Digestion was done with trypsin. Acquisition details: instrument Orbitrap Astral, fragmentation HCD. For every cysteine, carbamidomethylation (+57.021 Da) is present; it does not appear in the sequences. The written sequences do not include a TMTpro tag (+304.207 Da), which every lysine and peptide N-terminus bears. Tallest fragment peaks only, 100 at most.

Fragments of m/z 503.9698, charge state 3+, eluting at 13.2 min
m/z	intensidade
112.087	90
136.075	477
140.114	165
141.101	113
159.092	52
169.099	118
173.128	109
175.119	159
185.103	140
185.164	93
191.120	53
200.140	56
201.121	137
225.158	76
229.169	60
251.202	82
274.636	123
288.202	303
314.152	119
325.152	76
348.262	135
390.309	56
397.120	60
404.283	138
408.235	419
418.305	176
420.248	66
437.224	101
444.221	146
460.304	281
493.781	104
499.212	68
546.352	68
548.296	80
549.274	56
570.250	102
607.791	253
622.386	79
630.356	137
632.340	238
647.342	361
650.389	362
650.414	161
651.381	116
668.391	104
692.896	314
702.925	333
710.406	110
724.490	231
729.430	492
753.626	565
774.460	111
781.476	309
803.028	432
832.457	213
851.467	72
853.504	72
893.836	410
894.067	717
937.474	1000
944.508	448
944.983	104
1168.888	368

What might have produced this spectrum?
LYSLVNLDLR
ID confidence: secure

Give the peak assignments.
175.119 = y1+, 288.202 = y2+, 630.356 = y5+, 729.430 = y6+, 418.305 = b1+, 668.391 = b3+, 781.476 = b4+, 650.389 = b3-H2O+, 390.309 = a1+, 112.087 = imm R-NH3, 136.075 = imm Y

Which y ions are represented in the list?
y1, y2, y5 and y6.

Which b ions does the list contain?
b1, b3 and b4.